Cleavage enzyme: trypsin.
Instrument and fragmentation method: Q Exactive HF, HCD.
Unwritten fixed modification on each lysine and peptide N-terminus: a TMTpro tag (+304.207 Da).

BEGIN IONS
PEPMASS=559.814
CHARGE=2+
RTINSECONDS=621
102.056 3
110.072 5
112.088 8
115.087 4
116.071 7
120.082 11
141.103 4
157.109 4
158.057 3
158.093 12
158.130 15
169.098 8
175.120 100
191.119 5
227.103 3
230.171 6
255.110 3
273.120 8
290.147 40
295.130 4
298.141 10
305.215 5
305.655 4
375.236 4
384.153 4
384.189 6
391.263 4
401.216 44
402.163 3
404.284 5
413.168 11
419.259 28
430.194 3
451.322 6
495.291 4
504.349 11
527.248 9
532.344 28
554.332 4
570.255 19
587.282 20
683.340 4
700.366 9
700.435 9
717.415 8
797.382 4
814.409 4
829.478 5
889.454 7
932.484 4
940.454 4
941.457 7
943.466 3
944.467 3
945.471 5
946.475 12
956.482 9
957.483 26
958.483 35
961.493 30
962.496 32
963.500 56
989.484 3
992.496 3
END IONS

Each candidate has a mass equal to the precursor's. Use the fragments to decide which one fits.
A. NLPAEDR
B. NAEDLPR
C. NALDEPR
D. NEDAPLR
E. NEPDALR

A
Matches (b and y ions) = 8 for A, 3 for B, 4 for C, 3 for D and 3 for E.

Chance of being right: 99%
Fragment matches: 175.12 y(1), 290.15 y(2), 419.26 b(1), 532.34 b(2), 587.28 y(5), 570.26 y(5)-NH3, 158.09 y(1)-NH3, 413.17 int. PAED, 504.35 a(2), 298.14 int. PAE, 700.37 y(6), 700.44 b(4), 273.12 y(2)-NH3, 112.09 R-NH3 immonium, 829.48 b(5), 305.22 whole tag, 157.11 y(1)-H2O, 683.34 y(6)-NH3, 391.26 a(1), 102.06 E immonium, 402.16 y(3)-NH3